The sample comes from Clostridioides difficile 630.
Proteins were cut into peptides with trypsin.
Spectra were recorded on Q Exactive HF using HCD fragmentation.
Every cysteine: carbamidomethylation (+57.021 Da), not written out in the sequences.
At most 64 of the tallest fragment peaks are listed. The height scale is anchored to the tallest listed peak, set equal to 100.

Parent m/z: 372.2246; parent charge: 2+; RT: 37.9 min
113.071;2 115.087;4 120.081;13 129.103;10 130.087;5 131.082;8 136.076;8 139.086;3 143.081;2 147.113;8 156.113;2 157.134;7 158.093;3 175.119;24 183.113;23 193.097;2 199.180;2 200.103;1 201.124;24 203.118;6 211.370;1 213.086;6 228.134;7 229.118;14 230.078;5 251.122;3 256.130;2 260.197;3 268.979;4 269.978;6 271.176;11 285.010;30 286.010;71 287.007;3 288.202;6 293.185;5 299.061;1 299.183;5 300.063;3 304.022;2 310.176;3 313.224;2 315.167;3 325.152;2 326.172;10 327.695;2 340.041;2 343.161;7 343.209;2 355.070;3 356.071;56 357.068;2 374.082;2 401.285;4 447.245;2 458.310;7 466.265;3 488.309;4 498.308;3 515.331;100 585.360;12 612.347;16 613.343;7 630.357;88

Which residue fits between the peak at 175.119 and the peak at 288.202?
With a residue mass of 113.084, leucine or isoleucine (L/I) matches the gap of 113.083.

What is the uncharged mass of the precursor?
The m/z less the proton mass (1.00728), all multiplied by 2, is 742.435 Da.

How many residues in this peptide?
It has 7 residues.

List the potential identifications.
{"LDGGLIR": "high"}

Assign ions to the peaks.
m/z 515.331: y5
m/z 630.357: y6
m/z 201.124: a2
m/z 175.119: y1
m/z 612.347: y6-18
m/z 229.118: b2
m/z 271.176: y2-17
m/z 228.134: int(GGL)
m/z 343.161: b4
m/z 458.310: y4
m/z 288.202: y2
m/z 230.078: int(DGG)
m/z 401.285: y3
m/z 498.308: y5-17
m/z 158.093: y1-17
m/z 315.167: a4
m/z 325.152: b4-18

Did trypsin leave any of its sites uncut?
Zero.